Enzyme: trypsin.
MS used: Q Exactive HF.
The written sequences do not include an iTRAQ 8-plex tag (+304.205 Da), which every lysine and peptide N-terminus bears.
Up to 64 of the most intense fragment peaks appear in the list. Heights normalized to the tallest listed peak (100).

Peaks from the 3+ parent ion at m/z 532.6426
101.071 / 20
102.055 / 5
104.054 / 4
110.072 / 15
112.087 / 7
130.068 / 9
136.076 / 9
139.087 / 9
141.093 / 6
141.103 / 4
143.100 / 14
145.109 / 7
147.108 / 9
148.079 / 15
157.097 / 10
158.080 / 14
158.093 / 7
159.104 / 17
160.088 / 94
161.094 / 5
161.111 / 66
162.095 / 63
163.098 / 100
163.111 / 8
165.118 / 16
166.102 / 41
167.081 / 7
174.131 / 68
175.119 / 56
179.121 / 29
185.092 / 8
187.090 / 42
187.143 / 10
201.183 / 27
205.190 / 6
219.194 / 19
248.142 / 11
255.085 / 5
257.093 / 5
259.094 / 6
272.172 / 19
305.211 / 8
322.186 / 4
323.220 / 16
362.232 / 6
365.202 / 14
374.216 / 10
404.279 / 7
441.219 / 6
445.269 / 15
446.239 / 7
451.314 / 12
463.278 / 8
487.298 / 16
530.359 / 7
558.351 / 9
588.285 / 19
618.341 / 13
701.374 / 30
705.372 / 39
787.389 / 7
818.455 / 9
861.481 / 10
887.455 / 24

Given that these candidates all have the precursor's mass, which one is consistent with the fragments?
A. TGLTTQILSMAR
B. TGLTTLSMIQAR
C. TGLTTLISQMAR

Candidate B. Count the b and y ions that match: 3 for A, 7 for B and 4 for C.

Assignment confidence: 98%
Peak annotations: 175.12 (y1), 374.22 (y3), 487.30 (y4), 618.34 (y5), 705.37 (y6), 818.46 (y7), 463.28 (b2), 158.09 (y1-NH3), 445.27 (b2-H2O), 558.35 (b3-H2O), 101.07 (Imm-Q), 104.05 (Imm-M), 112.09 (Imm-R-NH3), 305.21 (intact tag)